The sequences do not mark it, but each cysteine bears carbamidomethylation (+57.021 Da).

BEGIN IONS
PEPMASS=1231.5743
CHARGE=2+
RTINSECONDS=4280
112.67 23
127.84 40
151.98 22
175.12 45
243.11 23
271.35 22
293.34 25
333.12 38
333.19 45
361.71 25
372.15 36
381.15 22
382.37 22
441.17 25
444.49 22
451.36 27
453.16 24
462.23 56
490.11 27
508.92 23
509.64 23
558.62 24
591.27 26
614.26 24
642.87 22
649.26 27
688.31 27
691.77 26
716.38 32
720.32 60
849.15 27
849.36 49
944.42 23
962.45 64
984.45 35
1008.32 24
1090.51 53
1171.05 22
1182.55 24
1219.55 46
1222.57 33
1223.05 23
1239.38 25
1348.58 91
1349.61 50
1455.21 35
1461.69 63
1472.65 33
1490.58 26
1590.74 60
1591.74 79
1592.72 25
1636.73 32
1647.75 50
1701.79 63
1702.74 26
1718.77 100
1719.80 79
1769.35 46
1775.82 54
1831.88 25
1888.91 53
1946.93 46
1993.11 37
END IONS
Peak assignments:
1718.77 y14
1348.58 y11
1591.74 y13+i
962.45 y8
1461.69 y12
1590.74 y13
720.32 y6
462.23 y4
1090.51 y9
849.36 y7
1219.55 y10
175.12 y1
333.19 y3
372.15 int Q[Deamidated]QN
984.45 b8-NH3
1222.57 precursor-H2O^2
591.27 y5
1831.88 y15
614.26 b5-NH3
1223.05 precursor-NH3^2
944.42 y8-H2O
Peptide: KMQ[Deamidated]QNIQELEEQLEEEESAR
Probability correct: 40%
Runners-up: KMQQN[Deamidated]IQELEEQLEEEESAR, probability 35%; KMQQ[Deamidated]NIQELEEQLEEEESAR, probability 25%
From protein: Myosin-9 (MYH9, P35579) | Protein's organism: Homo sapiens | Measured neutral mass: 2461.134 Da

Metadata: Species of origin: Homo sapiens. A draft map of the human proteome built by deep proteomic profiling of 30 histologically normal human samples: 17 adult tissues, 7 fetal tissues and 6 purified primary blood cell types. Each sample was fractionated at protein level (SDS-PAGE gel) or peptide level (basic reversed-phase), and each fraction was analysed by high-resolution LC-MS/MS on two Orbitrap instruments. Conditions of this sample: clinical group: histologically normal; time: adult; material: platelets; extract: SDS-PAGE gel protein fractionation; method: gel fractionation, LTQ Orbitrap Elite; fraction: 02. The proteins underwent trypsin digestion. Fragmented using HCD.